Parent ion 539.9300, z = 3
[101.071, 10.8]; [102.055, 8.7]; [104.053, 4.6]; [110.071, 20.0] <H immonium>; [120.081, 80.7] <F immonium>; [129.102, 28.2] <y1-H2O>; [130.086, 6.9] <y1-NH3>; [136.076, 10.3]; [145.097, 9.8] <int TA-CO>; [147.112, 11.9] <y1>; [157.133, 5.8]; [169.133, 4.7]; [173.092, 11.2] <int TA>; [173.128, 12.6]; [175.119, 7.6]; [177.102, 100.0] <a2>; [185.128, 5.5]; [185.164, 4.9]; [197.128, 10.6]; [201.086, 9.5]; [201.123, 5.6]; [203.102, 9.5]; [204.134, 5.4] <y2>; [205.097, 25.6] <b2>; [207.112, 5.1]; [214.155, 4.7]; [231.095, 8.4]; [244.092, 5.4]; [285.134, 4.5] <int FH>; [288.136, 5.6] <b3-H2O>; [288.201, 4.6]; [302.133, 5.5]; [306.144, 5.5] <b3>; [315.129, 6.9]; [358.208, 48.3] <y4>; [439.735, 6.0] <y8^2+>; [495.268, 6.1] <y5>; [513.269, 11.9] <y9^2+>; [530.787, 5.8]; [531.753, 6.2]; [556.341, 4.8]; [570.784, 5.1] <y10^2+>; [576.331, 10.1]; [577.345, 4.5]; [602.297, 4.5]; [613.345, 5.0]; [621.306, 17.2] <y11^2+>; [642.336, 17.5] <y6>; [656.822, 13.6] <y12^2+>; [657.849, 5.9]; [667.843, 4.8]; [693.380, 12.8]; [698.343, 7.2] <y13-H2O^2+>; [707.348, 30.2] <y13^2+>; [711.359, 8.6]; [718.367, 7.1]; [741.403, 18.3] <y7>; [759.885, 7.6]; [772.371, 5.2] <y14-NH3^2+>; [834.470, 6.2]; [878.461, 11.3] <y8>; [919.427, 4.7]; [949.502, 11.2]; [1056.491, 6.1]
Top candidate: GFTATDFHVFHPGGK (0.99)
Calculated mass: 1616.7736 Da
Precursor error: -3.3 ppm
Share of listed intensity explained: 66%
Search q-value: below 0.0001
Neutral mass: 1616.768 Da
Stretches of unproven order: G1-F2, P12-G13

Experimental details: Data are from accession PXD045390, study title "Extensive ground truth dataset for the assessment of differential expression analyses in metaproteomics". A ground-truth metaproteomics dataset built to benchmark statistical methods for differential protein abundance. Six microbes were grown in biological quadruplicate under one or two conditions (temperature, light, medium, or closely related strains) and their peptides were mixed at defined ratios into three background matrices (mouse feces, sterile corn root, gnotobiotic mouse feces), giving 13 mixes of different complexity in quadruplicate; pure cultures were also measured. The protease here was trypsin. Fragment spectra were generated by HCD and measured on Orbitrap Exploris 480.